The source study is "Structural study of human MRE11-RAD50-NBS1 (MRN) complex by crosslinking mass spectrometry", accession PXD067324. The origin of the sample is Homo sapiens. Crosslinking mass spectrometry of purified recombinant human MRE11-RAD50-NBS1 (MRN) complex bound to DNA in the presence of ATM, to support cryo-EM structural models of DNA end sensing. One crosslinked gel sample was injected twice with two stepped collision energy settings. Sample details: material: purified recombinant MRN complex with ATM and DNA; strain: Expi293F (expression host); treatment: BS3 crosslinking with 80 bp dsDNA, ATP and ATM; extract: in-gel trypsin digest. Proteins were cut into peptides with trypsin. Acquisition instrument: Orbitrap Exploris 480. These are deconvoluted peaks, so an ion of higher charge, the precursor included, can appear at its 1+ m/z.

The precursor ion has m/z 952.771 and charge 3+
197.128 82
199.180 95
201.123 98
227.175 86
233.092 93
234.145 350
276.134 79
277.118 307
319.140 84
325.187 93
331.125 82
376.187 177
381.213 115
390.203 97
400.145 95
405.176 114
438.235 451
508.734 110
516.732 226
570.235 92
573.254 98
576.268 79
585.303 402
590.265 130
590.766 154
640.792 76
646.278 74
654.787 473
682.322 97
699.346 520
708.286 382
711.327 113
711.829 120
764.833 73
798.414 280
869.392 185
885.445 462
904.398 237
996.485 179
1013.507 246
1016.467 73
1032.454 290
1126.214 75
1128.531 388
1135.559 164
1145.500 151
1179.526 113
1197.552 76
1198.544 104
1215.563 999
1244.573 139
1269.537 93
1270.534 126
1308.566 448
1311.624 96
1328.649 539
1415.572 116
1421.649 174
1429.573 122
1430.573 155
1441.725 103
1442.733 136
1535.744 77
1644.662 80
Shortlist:
1) YC[+57.0215]M[+15.9949]GDRP[+15.9949]VQFEILSDQSVNFGFSK [65%]
Neutral mass: 2855.291 Da
Annotated peaks:
197.128 82 unknown
199.180 95 internal-IL-CO
201.123 98 internal-LS
227.175 86 internal-IL
233.092 93 unknown
234.145 350 y(2)
276.134 79 internal-QF
277.118 307 internal-FE
319.140 84 internal-NFG
325.187 93 unknown
331.125 82 internal-SDQ
376.187 177 unknown
381.213 115 y(3)
390.203 97 internal-FEI
400.145 95 b(6) 2+
405.176 114 internal-QFE
438.235 451 y(4)
508.734 110 unknown
516.732 226 unknown
570.235 92 b(9) 2+
573.254 98 unknown
576.268 79 unknown
585.303 402 y(5)
590.265 130 unknown
590.766 154 unknown
640.792 76 unknown
646.278 74 unknown
654.787 473 unknown
682.322 97 y(6)-NH3
699.346 520 y(6)
708.286 382 b(11) 2+
711.327 113 unknown
711.829 120 unknown
764.833 73 b(12) 2+
798.414 280 y(7)
869.392 185 unknown
885.445 462 y(8)
904.398 237 unknown
996.485 179 y(9)-NH3
1013.507 246 y(9)
1016.467 73 unknown
1032.454 290 unknown
1126.214 75 unknown
1128.531 388 y(10)
1135.559 164 unknown
1145.500 151 unknown
1179.526 113 unknown
1197.552 76 y(11)-H2O
1198.544 104 y(11)-NH3
1215.563 999 y(11)
1244.573 139 unknown
1269.537 93 unknown
1270.534 126 unknown
1308.566 448 unknown
1311.624 96 y(12)-NH3
1328.649 539 y(12)
1415.572 116 b(11)
1421.649 174 unknown
1429.573 122 unknown
1430.573 155 unknown
1441.725 103 y(13)
1442.733 136 y(13) 13C
1535.744 77 unknown
1644.662 80 unknown